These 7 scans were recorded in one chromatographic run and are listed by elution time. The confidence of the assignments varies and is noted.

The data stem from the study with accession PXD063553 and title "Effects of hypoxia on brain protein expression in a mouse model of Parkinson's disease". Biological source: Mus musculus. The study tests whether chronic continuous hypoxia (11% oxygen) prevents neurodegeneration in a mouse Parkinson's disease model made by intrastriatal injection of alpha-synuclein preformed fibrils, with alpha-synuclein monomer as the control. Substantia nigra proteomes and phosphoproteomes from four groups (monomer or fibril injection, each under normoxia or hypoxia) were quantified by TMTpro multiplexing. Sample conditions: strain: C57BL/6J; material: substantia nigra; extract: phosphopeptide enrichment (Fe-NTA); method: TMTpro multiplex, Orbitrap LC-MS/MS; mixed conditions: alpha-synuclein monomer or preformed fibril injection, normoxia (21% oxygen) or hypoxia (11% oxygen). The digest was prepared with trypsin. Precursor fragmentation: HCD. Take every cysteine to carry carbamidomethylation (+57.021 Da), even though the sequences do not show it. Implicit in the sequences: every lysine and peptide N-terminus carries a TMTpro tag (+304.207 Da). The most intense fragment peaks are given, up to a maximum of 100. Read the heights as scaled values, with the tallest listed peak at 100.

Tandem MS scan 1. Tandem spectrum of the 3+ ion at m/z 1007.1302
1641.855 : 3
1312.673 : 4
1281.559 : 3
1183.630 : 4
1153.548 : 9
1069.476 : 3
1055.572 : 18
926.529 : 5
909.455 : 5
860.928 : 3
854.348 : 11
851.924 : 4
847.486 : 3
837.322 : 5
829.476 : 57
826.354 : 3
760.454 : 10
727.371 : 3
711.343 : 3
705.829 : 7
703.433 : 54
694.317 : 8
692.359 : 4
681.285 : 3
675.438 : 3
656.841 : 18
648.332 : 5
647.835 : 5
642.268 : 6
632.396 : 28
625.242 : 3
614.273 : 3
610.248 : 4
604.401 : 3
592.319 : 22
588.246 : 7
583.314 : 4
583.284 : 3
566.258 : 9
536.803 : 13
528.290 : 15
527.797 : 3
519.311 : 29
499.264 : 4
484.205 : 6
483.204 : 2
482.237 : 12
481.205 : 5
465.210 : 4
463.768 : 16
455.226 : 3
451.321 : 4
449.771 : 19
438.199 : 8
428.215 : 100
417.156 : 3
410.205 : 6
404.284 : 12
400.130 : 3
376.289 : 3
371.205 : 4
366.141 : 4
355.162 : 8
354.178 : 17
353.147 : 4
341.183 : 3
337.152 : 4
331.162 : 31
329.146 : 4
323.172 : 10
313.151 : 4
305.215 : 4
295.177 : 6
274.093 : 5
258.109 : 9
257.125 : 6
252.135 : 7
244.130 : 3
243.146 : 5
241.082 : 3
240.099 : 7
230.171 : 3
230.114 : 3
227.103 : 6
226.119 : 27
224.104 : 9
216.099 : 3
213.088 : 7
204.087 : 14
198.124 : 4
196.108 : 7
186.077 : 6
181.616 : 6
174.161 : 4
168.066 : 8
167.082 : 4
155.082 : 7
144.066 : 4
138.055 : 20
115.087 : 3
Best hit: VDLAGS(ph)PEQEASGLPDPQQQCPPGAS
Confidence: near certain
Error: +2.8 ppm
Bond coverage: 11 of 25
Protein's organism: Mus musculus
Residues whose order the peaks leave open: S6-E8, Q9-L14, P15-D16, P17-Q20, P23-S26
Assigned peaks: 331.162 y4, 428.215 y5, 588.246 y6, 1069.476 y10, 1281.559 y12, 404.284 b1, 519.311 b2, 632.396 b3, 703.433 b4, 760.454 b5, 1153.548 b8, 216.099 y3-H2O, 313.151 y4-H2O, 410.205 y5-H2O, 826.354 y8-H2O, 829.476 b6-H3PO4, 926.529 b7-H3PO4, 1055.572 b8-H3PO4, 1183.630 b9-H3PO4, 1312.673 b10-H3PO4, 376.289 a1, 604.401 a3, 675.438 a4, 155.082 internal PG, 198.124 internal PQ-CO, 213.088 internal PD, 226.119 internal PQ, 227.103 internal PE, 230.114 internal EQ-CO, 240.099 internal EQ-H2O, 252.135 internal PPG, 257.125 internal QQ, 258.109 internal EQ, 323.172 internal PPGA, 329.146 internal QEA, 337.152 internal PEQ-H2O, 354.178 internal PQQ, 355.162 internal PEQ, 417.156 internal QQC, 438.199 internal PDPQ, 482.237 internal PQQQ, 483.204 internal QCPP, 484.205 internal PEQE, 566.258 internal PDPQQ, 642.268 internal PQQQC, 694.317 internal PDPQQQ, 305.215 tag ion

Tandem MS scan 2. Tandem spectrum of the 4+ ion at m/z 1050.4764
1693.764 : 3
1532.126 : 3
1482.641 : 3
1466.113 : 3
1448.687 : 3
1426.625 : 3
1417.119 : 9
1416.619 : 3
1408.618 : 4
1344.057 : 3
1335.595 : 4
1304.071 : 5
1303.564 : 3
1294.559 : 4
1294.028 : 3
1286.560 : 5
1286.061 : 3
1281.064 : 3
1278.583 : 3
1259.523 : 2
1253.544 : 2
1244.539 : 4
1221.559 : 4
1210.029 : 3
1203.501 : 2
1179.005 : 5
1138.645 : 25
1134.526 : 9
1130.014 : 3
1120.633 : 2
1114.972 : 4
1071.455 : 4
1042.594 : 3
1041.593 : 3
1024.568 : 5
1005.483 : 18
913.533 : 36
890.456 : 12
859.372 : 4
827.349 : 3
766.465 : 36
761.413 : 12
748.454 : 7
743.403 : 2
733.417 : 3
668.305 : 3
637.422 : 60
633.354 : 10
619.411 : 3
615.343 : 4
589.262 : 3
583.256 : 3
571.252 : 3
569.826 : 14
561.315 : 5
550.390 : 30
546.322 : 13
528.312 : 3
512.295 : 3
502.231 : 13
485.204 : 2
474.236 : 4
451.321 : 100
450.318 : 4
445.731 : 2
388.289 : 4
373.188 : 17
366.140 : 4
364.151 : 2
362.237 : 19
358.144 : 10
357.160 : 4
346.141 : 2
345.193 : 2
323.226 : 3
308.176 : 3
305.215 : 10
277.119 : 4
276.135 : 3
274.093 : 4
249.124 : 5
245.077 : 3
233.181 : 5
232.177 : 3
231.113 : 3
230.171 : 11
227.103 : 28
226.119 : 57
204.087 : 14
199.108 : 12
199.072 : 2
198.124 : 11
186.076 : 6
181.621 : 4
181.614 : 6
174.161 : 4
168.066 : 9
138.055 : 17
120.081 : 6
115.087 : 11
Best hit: GPSSQEDESGGLEDS(ph)PDRGACSTPEMPQFESVK
Confidence: toss-up
Alternatives: GPSSQEDESGGLEDSPDRGACST(ph)PEMPQFESVK (long shot); GPSSQEDESGGLEDSPDRGACS(ph)TPEMPQFESVK (long shot)
The fragments leave the site open.
Protein's organism: Mus musculus
Assigned peaks (best match): 451.321 y1, 550.390 y2, 637.422 y3, 766.465 y4, 913.533 y5, 1041.593 y6, 1138.645 y7, 569.826 y7²⁺, 362.237 b1, 546.322 b3, 633.354 b4, 761.413 b5, 890.456 b6, 1005.483 b7, 1134.526 b8, 1221.559 b9, 1278.583 b10, 1335.595 b11, 1448.687 b12, 619.411 y3-H2O, 748.454 y4-H2O, 1024.568 y6-NH3, 512.295 y6-H2O²⁺, 1120.633 y7-H2O, 561.315 y7-NH3²⁺, 528.312 b3-H2O, 615.343 b4-H2O, 743.403 b5-H2O, 1303.564 b23-H3PO4²⁺, 1416.619 b25-H3PO4²⁺, 733.417 a5, 198.124 internal PQ-CO, 199.108 internal TP, 226.119 internal PQ, 227.103 internal PE, 245.077 internal ED, 249.124 internal FE-CO, 276.135 internal QF, 277.119 internal FE, 346.141 internal FES-H2O, 357.160 internal MPQ, 358.144 internal PEM, 364.151 internal FES, 373.188 internal PQF, 502.231 internal PQFE, 583.256 internal PEMPQ, 589.262 internal PQFES, 120.081 imm. F, 305.215 tag ion, 1042.594 y6 isotope, 1304.071 b23-H3PO4²⁺ isotope, 1417.119 b25-H3PO4²⁺ isotope

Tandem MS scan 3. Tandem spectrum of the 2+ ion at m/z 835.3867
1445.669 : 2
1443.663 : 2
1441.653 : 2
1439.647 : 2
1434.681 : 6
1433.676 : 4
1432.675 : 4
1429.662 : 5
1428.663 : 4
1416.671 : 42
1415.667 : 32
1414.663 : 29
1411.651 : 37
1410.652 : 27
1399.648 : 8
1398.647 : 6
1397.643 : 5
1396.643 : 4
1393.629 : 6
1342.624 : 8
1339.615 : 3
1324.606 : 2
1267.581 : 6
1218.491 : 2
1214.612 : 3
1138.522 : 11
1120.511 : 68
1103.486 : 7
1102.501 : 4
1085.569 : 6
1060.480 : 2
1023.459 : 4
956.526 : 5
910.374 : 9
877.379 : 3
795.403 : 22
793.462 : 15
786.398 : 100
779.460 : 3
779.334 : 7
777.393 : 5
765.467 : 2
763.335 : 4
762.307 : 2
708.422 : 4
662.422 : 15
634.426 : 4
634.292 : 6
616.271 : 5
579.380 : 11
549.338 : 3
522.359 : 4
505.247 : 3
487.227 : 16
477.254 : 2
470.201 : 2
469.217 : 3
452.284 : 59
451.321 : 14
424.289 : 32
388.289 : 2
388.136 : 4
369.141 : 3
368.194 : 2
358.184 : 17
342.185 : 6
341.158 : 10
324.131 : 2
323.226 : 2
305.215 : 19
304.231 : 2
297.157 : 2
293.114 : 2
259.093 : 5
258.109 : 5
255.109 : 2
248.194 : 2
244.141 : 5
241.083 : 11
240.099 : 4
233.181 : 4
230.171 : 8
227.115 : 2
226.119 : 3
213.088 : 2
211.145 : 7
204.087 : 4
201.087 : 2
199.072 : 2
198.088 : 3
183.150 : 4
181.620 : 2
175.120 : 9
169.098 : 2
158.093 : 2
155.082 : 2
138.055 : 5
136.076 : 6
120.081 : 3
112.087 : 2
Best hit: FPLMYEENS(ph)R
Confidence: near certain
Error: +2.7 ppm
Bond coverage: 8 of 9
Protein's organism: Mus musculus
Residues whose order the peaks leave open: N8-S9
Assigned peaks: 175.120 y1, 1218.491 y9, 452.284 b1, 549.338 b2, 662.422 b3, 793.462 b4, 956.526 b5, 1085.569 b6, 1214.612 b7, 158.093 y1-NH3, 244.141 y2-H3PO4, 358.184 y3-H3PO4, 487.227 y4-H3PO4, 616.271 y5-H3PO4, 779.334 y6-H3PO4, 910.374 y7-H3PO4, 1023.459 y8-H3PO4, 1120.511 y9-H3PO4, 424.289 a1, 634.426 a3, 765.467 a4, 786.398 prec-H3PO4²⁺, 183.150 internal PL-CO, 211.145 internal PL, 241.083 internal EE-H2O, 259.093 internal EE, 293.114 internal YE, 342.185 internal PLM, 505.247 internal PLMY, 634.292 internal PLMYE, 763.335 internal PLMYEE, 112.087 imm. R-NH3, 120.081 imm. F, 136.076 imm. Y, 305.215 tag ion

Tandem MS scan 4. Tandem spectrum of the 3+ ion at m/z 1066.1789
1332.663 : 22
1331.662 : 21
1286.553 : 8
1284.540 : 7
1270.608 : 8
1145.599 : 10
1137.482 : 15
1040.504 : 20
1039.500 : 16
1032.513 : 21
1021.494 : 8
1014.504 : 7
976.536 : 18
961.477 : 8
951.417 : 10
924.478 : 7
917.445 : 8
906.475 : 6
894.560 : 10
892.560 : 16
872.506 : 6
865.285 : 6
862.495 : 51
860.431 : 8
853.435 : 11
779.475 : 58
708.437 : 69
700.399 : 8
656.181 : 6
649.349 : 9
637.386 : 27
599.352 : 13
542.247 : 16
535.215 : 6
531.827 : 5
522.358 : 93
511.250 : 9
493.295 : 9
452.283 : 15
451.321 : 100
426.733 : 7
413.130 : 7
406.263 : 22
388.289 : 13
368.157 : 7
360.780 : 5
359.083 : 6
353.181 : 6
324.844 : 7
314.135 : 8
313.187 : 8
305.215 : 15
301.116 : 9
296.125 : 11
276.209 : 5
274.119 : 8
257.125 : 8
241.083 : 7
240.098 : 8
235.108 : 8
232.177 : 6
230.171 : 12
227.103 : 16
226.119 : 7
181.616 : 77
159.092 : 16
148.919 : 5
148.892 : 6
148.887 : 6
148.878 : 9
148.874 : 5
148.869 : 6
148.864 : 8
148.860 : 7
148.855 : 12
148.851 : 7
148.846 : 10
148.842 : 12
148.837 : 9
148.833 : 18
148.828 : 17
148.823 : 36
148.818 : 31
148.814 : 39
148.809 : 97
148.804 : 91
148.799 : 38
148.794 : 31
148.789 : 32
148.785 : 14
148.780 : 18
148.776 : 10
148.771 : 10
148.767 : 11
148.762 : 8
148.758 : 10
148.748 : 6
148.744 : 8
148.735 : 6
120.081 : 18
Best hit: TSS(ph)SGFADFTSFGNEEQQLAWAK
Confidence: toss-up
Alternatives: TSSS(ph)GFADFTSFGNEEQQLAWAK (toss-up)
The fragments leave the site open.
Protein's organism: Mus musculus
Assigned peaks (best match): 451.321 y1, 522.358 y2, 708.437 y3, 779.475 y4, 892.560 y5, 906.475 y13²⁺, 406.263 b1, 493.295 b2, 951.417 b6, 1137.482 b8, 1284.540 b9, 649.349 b4-H3PO4, 853.435 b6-H3PO4, 924.478 b7-H3PO4, 1039.500 b8-H3PO4, 301.116 internal GNE, 313.187 internal QLA, 120.081 imm. F, 159.092 imm. W, 305.215 tag ion, 1040.504 b8-H3PO4 isotope

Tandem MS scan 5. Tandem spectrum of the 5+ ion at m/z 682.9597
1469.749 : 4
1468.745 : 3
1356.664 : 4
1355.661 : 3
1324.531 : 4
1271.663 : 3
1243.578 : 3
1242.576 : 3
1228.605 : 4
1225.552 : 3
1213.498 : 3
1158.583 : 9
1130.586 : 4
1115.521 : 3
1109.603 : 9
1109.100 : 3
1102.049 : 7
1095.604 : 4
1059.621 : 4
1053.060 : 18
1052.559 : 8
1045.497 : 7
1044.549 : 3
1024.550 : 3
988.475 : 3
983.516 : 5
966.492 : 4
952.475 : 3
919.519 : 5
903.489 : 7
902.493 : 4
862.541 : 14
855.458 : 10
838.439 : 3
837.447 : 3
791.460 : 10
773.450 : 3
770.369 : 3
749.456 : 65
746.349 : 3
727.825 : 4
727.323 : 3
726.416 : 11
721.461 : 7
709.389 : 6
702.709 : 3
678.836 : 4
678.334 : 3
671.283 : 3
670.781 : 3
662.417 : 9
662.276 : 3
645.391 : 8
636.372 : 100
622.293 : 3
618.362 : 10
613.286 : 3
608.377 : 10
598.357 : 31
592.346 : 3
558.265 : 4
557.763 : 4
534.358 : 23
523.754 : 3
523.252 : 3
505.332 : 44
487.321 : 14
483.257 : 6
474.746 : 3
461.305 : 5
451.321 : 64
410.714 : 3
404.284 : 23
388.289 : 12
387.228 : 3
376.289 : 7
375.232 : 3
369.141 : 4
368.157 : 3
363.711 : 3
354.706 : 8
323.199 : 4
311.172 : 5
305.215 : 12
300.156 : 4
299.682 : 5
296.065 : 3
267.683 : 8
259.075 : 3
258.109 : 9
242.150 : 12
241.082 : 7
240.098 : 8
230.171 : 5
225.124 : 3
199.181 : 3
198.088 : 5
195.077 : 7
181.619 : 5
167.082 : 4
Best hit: VTMILQS(ph)PSFREELEGLIQEQM(ox)K
Confidence: very likely
Alternatives: VTMILQSPS(ph)FREELEGLIQEQM(ox)K (long shot)
The fragments leave the site open.
Error: +2.9 ppm
Bond coverage: 10 of 22
Protein's organism: Mus musculus
Residues whose order the peaks leave open: Q6-I18
Assigned peaks (best match): 451.321 y1, 598.357 y2, 299.682 y2²⁺, 726.416 y3, 363.711 y3²⁺, 855.458 y4, 983.516 y5, 404.284 b1, 505.332 b2, 636.372 b3, 749.456 b4, 862.541 b5, 534.358 y2-CH4SO, 267.683 y2-CH4SO²⁺, 662.417 y3-CH4SO, 709.389 y3-NH3, 791.460 y4-CH4SO, 837.447 y4-H2O, 838.439 y4-NH3, 919.519 y5-CH4SO, 966.492 y5-NH3, 483.257 y5-H2O²⁺, 487.321 b2-H2O, 618.362 b3-H2O, 1059.621 b7-H3PO4, 1052.559 b16-H3PO4²⁺, 1109.100 b17-H3PO4²⁺, 376.289 a1, 608.377 a3, 721.461 a4, 240.098 internal QE-H2O, 242.150 internal LQ, 258.109 internal QE, 296.065 internal QS(ph), 300.156 internal LEG, 746.349 internal PSFREE, 305.215 tag ion, 1053.060 b16-H3PO4²⁺ isotope

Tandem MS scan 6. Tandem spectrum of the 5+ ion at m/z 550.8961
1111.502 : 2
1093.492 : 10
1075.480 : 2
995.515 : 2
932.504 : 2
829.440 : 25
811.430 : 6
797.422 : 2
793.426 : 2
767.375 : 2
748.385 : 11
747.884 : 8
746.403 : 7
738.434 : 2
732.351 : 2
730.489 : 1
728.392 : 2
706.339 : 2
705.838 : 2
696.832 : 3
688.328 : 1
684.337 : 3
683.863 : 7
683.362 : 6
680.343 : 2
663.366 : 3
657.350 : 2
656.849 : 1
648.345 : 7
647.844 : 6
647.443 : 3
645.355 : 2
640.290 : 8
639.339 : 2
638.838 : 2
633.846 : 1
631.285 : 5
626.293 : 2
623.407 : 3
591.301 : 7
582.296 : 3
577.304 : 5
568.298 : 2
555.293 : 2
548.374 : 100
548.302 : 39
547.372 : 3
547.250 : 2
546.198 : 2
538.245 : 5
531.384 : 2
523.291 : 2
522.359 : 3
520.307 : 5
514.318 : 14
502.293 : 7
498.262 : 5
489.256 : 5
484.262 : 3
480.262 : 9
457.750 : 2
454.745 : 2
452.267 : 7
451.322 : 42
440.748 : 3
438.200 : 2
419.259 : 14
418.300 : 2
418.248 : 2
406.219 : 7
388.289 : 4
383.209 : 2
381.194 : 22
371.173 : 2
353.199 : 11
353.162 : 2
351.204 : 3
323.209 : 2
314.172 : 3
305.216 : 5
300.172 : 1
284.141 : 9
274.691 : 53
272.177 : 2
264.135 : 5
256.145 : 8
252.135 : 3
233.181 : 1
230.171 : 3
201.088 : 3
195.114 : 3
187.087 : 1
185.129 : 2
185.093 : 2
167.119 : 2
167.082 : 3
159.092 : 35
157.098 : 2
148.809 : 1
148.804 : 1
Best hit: NEPTT(ph)PSWLAEIPPWVPK
Confidence: very likely
Error: +2.3 ppm
Bond coverage: 9 of 17
Protein's organism: Mus musculus
Residues whose order the peaks leave open: T5-S7, W8-I12, P13-W15
Assigned peaks: 451.322 y1, 548.374 y2, 274.691 y2²⁺, 647.443 y3, 514.318 y6²⁺, 419.259 b1, 548.302 b2, 645.355 b3, 746.403 b4, 1111.502 b7, 728.392 b4-H2O, 829.440 b5-H3PO4, 1093.492 b7-H2O, 520.307 a2, 157.098 internal PS-CO, 167.082 internal PS-H2O, 167.119 internal PP-CO, 185.093 internal PS, 185.129 internal LA, 195.114 internal PP, 201.088 internal AE, 256.145 internal PW-CO, 272.177 internal WL-CO, 284.141 internal PW, 300.172 internal WL, 314.172 internal LAE, 353.162 internal PSW-H2O, 371.173 internal PSW, 381.194 internal PPW, 383.209 internal PWV, 480.262 internal PPWV, 555.293 internal PSWLA, 684.337 internal PSWLAE, 159.092 imm. W, 305.216 tag ion

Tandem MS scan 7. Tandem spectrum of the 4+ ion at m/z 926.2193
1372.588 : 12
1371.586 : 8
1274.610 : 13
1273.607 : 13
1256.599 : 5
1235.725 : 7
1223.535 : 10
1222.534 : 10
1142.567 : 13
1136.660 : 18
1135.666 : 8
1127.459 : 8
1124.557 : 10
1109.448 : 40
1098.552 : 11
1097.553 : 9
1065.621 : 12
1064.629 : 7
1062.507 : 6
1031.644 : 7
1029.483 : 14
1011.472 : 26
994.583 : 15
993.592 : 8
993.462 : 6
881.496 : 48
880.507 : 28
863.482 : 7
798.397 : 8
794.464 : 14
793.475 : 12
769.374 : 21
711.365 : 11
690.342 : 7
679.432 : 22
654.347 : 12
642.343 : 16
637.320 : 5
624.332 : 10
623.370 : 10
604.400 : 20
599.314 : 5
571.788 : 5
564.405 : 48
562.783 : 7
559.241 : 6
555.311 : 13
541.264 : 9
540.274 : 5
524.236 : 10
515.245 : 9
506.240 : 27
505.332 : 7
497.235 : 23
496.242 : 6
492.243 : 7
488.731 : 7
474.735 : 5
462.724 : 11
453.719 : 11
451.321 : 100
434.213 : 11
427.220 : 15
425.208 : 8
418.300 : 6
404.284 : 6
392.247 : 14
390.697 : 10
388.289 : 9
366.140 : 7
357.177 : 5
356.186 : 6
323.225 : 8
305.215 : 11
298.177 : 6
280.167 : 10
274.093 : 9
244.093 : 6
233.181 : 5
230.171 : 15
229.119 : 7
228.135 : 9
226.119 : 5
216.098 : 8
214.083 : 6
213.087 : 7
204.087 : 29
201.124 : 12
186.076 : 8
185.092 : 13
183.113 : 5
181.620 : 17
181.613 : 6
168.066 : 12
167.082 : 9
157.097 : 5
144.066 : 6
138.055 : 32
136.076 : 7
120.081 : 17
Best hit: SYSS(ph)SSGSLMPSLENLDLSQVAAISNDLK
Confidence: toss-up
Alternatives: SYSSS(ph)SGSLMPSLENLDLSQVAAISNDLK (long shot); SYSSSS(ph)GSLMPSLENLDLSQVAAISNDLK (long shot); SYS(ph)SSSGSLMPSLENLDLSQVAAISNDLK (long shot)
The fragments leave the site open.
Protein's organism: Mus musculus
Assigned peaks (best match): 451.321 y1, 564.405 y2, 679.432 y3, 793.475 y4, 880.507 y5, 993.592 y6, 1064.629 y7, 1135.666 y8, 392.247 b1, 555.311 b2, 642.343 b3, 1127.459 b8, 1371.586 b10, 863.482 y5-NH3, 624.332 b3-H2O, 711.365 b4-H3PO4, 798.397 b5-H3PO4, 1029.483 b8-H3PO4, 1109.448 b8-H2O, 1142.567 b9-H3PO4, 1222.534 b9-H2O, 1273.607 b10-H3PO4, 280.167 internal PSL-H2O, 298.177 internal PSL, 357.177 internal LEN, 427.220 internal PSLE, 541.264 internal PSLEN, 654.347 internal PSLENL, 136.076 imm. Y, 305.215 tag ion, 1223.535 b9-H2O isotope, 1274.610 b10-H3PO4 isotope, 1372.588 b10 isotope